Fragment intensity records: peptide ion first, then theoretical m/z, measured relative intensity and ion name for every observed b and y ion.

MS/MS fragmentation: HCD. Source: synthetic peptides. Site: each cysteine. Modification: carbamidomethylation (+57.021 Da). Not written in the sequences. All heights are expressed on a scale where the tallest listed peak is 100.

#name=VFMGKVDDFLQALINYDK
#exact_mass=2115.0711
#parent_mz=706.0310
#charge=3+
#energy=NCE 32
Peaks
147.1128/30 "y1";
247.1441/45 "b2";
262.1397/24 "y2";
425.2031/27 "y3";
539.2460/53 "y4";
563.3010/16 "b5";
652.3301/59 "y5";
662.3694/8 "b6";
676.3394/10 "b12^2";
765.4141/50 "y6";
777.3964/9 "b7";
836.4512/100 "y7";
892.4233/27 "b8";
935.4744/20 "y16^2";
964.5098/28 "y8";
1039.4917/53 "b9";
1077.5939/10 "y9";
1152.5758/16 "b10"

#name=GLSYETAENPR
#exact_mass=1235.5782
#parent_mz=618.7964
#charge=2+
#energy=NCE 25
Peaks
171.1128/24 "b2";
258.1448/24 "b3";
272.1717/25 "y2";
386.2146/25 "y3";
408.6960/4 "y7^2";
421.2082/4 "b4";
490.2276/11 "y8^2";
515.2573/30 "y4";
533.7437/20 "y9^2";
550.2507/11 "b5";
586.2944/42 "y5";
651.2985/5 "b6";
687.3420/100 "y6";
722.3356/4 "b7";
816.3846/85 "y7";
851.3781/3 "b8";
965.4211/4 "b9";
979.4479/35 "y8";
1066.4800/45 "y9"

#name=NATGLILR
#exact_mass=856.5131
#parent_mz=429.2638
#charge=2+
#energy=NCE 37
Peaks
175.1190/68 "y1";
186.0873/28 "b2";
257.6892/1 "y4^2";
287.1350/2 "b3";
288.2030/30 "y2";
401.2871/54 "y3";
514.3712/25 "y4";
571.3926/100 "y5";
672.4403/94 "y6";
743.4774/12 "y7"

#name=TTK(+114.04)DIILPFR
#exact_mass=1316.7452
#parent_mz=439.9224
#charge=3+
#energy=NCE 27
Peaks
175.1190/8 "y1";
203.1026/2 "b2";
210.1237/16 "y3^2";
266.6657/4 "y4^2";
322.1874/4 "y2";
337.1794/2 "b5^2";
393.7214/2 "b6^2";
419.2401/100 "y3";
445.2405/1 "b3";
532.3242/42 "y4";
558.3322/2 "y8^2";
560.2675/5 "b4";
645.4083/10 "y5";
673.3515/24 "b5";
786.4356/26 "b6"

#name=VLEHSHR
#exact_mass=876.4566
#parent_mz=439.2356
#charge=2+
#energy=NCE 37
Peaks
175.1190/98 "y1";
213.1598/39 "b2";
240.1343/11 "b4^2";
268.6380/65 "y4^2";
312.1779/27 "y2";
333.1593/12 "y5^2";
389.7014/17 "y6^2";
399.2099/85 "y3";
479.2613/2 "b4";
536.2688/95 "y4";
665.3114/100 "y5";
778.3954/36 "y6"

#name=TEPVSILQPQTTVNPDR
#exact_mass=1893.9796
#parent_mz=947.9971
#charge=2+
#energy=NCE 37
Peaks
175.1190/24 "y1";
231.0975/18 "b2";
328.1503/7 "b3";
387.1987/13 "y3";
427.2187/3 "b4";
501.2416/9 "y4";
514.2507/3 "b5";
578.2913/1 "y10^2";
600.3100/4 "y5";
627.3348/2 "b6";
701.3577/5 "y6";
802.4053/6 "y7";
930.4639/4 "y8";
1027.5167/100 "y9";
1155.5753/24 "y10";
1268.6593/32 "y11";
1381.7434/8 "y12";
1468.7754/15 "y13";
1567.8439/2 "y14";
1664.8966/3 "y15"

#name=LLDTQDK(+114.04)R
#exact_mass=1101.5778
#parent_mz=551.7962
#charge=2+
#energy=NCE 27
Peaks
175.1190/15 "y1";
227.1754/33 "b2";
342.2024/12 "b3";
417.2568/31 "y2";
438.7121/19 "y6^2";
495.2542/23 "y7^2";
532.2838/22 "y3";
660.3423/21 "y4";
761.3900/29 "y5";
876.4170/100 "y6"